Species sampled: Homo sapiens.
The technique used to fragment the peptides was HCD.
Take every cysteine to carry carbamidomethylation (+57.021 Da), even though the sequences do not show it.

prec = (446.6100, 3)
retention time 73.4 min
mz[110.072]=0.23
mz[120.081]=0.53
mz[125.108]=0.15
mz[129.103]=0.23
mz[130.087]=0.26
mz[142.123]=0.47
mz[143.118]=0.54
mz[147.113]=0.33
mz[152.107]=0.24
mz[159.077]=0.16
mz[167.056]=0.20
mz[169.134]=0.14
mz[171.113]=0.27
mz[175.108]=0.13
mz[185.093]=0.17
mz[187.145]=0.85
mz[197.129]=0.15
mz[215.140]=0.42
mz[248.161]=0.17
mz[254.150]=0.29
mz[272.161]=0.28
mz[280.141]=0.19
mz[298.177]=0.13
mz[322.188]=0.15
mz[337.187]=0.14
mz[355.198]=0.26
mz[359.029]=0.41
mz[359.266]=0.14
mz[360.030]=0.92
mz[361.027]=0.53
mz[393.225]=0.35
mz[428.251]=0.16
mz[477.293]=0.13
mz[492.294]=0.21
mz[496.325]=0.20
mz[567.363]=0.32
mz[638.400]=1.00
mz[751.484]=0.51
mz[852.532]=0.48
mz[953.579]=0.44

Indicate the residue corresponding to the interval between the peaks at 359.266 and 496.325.
The distance between the peaks is 137.059, which fits the residue mass of histidine (H), 137.059.

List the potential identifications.
LTGLTTIAAHLVK
Conf.: 99%

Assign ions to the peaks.
H immonium 110.072, y1-H2O+ 129.103, y1-NH3+ 130.087, int(GL-CO) 143.118, y1+ 147.113, int(TG) 159.077, int(GL) 171.113, a2+ 187.145, b2-H2O+ 197.129, b2+ 215.140, b3-H2O+ 254.150, b3+ 272.161, int(AAH) 280.141, int(AHL) 322.188, y3+ 359.266, int(IAAH) 393.225, y9++ 477.293, y4+ 496.325, y5+ 567.363, y6+ 638.400, y7+ 751.484, y8+ 852.532, y9+ 953.579